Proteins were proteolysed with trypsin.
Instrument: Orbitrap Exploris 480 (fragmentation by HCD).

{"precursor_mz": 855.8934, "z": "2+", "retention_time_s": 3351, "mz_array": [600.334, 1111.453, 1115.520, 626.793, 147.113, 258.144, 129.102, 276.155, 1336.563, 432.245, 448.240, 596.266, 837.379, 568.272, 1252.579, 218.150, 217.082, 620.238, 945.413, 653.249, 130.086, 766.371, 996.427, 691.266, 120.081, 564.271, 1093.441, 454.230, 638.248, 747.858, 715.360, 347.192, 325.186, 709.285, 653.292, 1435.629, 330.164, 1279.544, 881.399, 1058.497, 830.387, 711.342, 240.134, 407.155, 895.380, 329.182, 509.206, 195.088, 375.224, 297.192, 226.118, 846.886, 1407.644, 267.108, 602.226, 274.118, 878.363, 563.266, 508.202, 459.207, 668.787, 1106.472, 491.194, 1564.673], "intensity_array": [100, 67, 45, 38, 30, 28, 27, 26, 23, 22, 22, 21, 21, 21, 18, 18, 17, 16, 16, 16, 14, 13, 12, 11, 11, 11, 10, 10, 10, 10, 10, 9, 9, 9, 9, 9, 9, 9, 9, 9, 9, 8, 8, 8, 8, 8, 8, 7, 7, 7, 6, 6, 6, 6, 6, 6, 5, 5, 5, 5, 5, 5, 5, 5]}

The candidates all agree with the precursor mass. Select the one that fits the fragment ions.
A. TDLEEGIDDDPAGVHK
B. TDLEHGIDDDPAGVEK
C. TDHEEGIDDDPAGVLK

B, i.e. TDLEHGIDDDPAGVEK. b and y ions matched in the spectrum: 8 for A, 27 for B and 4 for C.

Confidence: 0.99
Fragment ions: 129.102 (y1-H2O), 130.086 (y1-NH3), 147.113 (y1), 195.088 (internal HG), 217.082 (b2), 226.118 (internal PAG), 258.144 (y2-H2O), 267.108 (internal EH), 276.155 (y2), 325.186 (internal PAGV), 330.164 (b3), 375.224 (y3), 432.245 (y4), 454.230 (internal PAGVE), 459.207 (b4), 568.272 (a5), 596.266 (b5), 600.334 (y6), 626.793 (y12 2+), 653.292 (b6), 668.787 (b13 2+), 715.360 (y7), 747.858 (y14 2+), 766.371 (b7), 830.387 (y8), 846.886 (precursor-H2O 2+), 881.399 (b8), 945.413 (y9), 996.427 (b9), 1058.497 (y10), 1093.441 (b10-H2O), 1111.453 (b10), 1115.520 (y11), 1252.579 (y12), 1279.544 (b12), 1336.563 (b13), 1407.644 (a14), 1435.629 (b14), 1564.673 (b15)